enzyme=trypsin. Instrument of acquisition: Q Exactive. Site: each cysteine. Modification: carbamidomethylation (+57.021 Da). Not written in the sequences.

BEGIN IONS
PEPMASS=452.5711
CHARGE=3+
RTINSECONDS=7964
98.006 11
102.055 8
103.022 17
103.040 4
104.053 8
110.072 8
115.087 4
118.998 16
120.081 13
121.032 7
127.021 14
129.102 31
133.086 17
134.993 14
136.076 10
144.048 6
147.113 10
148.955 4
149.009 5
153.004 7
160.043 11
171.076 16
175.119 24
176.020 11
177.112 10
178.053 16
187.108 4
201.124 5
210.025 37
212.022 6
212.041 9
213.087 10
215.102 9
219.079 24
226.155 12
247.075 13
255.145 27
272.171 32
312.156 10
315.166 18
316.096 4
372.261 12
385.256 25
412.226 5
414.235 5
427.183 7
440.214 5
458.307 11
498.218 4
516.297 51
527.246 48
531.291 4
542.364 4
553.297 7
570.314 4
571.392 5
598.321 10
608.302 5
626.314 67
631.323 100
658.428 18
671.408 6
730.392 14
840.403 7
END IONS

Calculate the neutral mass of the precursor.
Mass (neutral) 1354.691 Da, computed as (m/z − 1.00728) × 3.

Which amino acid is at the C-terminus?
Arginine [R].

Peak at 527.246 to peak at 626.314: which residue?
With a residue mass of 99.068, valine (V) matches the gap of 99.068.

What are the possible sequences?
KADPDVVDMLPR [99%]

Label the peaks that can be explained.
104.053 = imm M, 175.119 = y1, 187.108 = int. DV-CO, 213.087 = int. DP, 215.102 = int. DV, 219.079 = int. DM-CO, 247.075 = int. DM, 255.145 = y2-NH3, 272.171 = y2, 312.156 = int. PDV, 315.166 = b3, 385.256 = y3, 427.183 = int. DPDV, 516.297 = y4, 527.246 = b5, 598.321 = a6, 608.302 = b6-H2O, 626.314 = b6, 631.323 = y5, 730.392 = y6, 840.403 = b8

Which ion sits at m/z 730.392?
m/z 730.392 is identified as y6, representing the last 6 residues (VDMLPR), charge 1+.

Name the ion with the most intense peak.
mz=631.323; ion=y5; description=the last 5 residues (DMLPR), charge 1+